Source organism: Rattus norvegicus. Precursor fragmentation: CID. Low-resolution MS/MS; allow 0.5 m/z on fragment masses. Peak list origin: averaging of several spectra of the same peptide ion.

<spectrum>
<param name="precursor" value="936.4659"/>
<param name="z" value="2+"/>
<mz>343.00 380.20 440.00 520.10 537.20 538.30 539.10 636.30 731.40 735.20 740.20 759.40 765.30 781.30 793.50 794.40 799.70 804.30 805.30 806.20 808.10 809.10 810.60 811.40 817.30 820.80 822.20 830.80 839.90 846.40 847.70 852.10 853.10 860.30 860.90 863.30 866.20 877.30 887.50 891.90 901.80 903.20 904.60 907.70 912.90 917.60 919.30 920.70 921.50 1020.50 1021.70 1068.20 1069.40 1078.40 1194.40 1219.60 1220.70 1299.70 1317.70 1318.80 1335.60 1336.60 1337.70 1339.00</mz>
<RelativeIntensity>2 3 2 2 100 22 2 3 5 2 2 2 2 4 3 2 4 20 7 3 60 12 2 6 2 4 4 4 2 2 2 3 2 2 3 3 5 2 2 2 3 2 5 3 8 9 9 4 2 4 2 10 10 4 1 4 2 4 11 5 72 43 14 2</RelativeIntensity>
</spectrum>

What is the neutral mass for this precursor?
A neutral mass of 1870.917 Da follows from (m/z − 1.00728) × 2.

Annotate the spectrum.
537.20 -> y5, 538.30 -> y5 iso1, 636.30 -> y6, 781.30 -> b10, 804.30 -> y8, 805.30 -> y8 iso1, 808.10 -> y18++, 852.10 -> b11, 919.30 -> y9, 1020.50 -> y10, 1068.20 -> b13, 1219.60 -> y13, 1220.70 -> y13 iso1, 1317.70 -> b16-H2O, 1318.80 -> b16-H2O iso1, 1335.60 -> b16, 1336.60 -> b16 iso1

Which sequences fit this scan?
AADPGPGSGAATDPAVPPPAR, 0.99

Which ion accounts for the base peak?
The peak at m/z 537.20 is assigned to y5, which represents the last 5 residues (PPPAR), charge 1+.

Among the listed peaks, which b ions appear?
b10, b11, b13 and b16.